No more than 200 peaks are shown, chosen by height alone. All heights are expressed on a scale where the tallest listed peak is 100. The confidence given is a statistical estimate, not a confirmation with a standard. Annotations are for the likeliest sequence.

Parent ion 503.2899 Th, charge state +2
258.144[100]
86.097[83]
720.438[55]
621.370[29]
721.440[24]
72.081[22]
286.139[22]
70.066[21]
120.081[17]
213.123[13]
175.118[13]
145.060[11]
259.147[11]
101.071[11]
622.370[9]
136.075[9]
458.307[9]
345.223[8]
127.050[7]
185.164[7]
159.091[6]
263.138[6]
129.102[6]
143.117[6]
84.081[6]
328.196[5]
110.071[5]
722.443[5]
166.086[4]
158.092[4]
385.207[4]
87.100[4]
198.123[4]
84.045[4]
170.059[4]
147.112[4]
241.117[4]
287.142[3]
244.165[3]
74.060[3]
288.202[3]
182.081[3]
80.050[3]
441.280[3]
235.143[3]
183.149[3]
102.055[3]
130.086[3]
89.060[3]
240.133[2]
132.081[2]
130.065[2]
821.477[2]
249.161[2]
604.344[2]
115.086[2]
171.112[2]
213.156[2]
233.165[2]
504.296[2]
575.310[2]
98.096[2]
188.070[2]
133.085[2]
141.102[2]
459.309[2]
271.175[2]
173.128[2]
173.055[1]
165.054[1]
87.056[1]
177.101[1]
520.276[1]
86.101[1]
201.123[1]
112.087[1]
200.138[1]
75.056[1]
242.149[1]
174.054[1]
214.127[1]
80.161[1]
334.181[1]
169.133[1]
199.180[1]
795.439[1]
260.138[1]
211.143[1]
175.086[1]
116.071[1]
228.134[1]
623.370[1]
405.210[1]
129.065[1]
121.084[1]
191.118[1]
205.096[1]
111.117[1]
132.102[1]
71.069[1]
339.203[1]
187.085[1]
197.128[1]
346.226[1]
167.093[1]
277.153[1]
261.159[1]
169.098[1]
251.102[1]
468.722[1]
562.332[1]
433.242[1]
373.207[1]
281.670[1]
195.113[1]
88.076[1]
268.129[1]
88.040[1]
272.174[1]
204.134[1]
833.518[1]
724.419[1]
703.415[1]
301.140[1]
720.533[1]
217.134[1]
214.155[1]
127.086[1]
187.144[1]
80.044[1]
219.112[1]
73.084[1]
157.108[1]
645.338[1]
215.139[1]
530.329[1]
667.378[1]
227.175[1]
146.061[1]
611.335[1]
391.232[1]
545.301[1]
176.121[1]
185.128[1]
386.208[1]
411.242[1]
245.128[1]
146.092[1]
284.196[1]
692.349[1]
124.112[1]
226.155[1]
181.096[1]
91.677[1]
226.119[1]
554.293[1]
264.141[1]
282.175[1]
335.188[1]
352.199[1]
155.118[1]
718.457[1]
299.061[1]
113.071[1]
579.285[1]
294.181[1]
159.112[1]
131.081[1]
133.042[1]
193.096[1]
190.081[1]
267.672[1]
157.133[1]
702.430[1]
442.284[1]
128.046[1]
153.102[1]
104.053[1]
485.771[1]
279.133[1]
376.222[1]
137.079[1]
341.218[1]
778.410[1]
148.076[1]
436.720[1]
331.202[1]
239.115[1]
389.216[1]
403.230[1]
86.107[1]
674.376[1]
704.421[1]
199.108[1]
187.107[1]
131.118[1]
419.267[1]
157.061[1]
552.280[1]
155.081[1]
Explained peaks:
175.12	y1 +R
288.20	y2 +L
345.22	y3 +G
458.31	y4 +I
621.37	y5 +Y
720.44	y6 +V
833.52	y7 +I
173.06	b1 +(+57.02)-D
286.14	b2 +I
385.21	b3 +V
157.11	y1-H2O
158.09	y1-NH3
271.18	y2-NH3
328.20	y3-NH3
441.28	y4-NH3
604.34	y5-NH3
703.42	y6-NH3
268.13	b2-H2O
145.06	a1
258.14	a2
143.12	int. IG-CO
171.11	int. IG
235.14	int. VY-CO
249.16	int. YI-CO
263.14	int. VY
277.15	int. YI
284.20	int. IGL
376.22	int. IVY
433.24	int. VYIG
72.08	imm V
86.10	imm L/I
88.04	imm D
112.09	imm R-NH3
136.08	imm Y
73.08	imm V 13C
137.08	imm Y 13C
176.12	y1 13C
259.15	a2 13C
264.14	int. VY 13C
287.14	b2 13C
346.23	y3 13C
386.21	b3 13C
442.28	y4-NH3 13C
459.31	y4 13C
622.37	y5 13C
623.37	y5 13C2
704.42	y6-NH3 13C
721.44	y6 13C
722.44	y6 13C2
Candidate: (+57.02)-DIVYIGLR
Probability: 85%
Other contenders: anything else (prob. 15%)
Chemical formula: C46H76N12O13 | Precursor error: -0.2 ppm | Bonds covered: 7 of 7 | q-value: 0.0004 | Observed mass: 1004.565 Da | Order not shown by the fragments: none

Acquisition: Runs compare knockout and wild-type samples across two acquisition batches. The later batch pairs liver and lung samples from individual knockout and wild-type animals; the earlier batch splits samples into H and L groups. For digestion, trypsin was used. Tandem mass spectra were obtained by HCD.